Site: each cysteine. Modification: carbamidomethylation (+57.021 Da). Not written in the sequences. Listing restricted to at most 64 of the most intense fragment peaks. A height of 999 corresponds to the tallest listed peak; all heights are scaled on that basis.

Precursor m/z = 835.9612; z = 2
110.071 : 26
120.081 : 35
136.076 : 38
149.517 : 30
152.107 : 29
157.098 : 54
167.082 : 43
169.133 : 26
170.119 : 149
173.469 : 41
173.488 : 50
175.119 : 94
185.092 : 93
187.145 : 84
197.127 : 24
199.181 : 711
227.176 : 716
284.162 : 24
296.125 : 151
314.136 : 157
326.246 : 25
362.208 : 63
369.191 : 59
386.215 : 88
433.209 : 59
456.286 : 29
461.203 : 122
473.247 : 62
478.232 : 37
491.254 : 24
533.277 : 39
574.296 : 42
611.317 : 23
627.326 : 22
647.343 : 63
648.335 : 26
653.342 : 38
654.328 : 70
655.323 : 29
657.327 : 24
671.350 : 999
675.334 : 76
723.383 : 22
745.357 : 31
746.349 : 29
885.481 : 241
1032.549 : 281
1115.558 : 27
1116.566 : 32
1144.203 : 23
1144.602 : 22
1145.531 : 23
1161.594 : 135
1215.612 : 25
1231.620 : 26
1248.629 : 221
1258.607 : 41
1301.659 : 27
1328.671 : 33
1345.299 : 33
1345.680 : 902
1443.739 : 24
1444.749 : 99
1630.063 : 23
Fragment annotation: {"671.350": "y6", "1345.680": "y11", "227.176": "b2", "199.181": "a2", "1032.549": "y8", "885.481": "y7", "1248.629": "y10", "314.136": "int. PSE", "296.125": "int. PSE-H2O", "1161.594": "y9", "461.203": "int. PSEF", "1444.749": "y12", "175.119": "y1", "185.092": "int. PS", "386.215": "y3", "675.334": "int. PSEFK[hydroxyisobutyryl]", "654.328": "y6-NH3", "362.208": "int. FK[hydroxyisobutyryl]", "473.247": "y4", "369.191": "y3-NH3", "157.098": "int. PS-CO", "167.082": "int. PS-H2O", "574.296": "y5", "653.342": "y6-H2O", "120.081": "imm. F", "169.133": "int. VP-CO", "326.246": "b3", "197.127": "int. VP", "491.254": "int. EFK[hydroxyisobutyryl]", "284.162": "int. VPS"}
Proposed peptide: LIVPSEFK[hydroxyisobutyryl]PTSPNR
Chance of being right: 0.90
Formula: C76H123N19O23; Explained intensity: 82%; Bond coverage: 11 of 13; Source protein: Electrogenic sodium bicarbonate cotransporter 1 (Slc4a4, O88343); Location: 753-766; Precursor neutral mass: 1669.908 Da

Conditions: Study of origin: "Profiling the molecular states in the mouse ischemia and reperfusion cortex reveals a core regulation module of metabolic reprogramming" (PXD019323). The sample was sourced from Mus musculus. The digest was prepared with trypsin. The fragmentation method was HCD, and the measurements were made on Q Exactive Plus.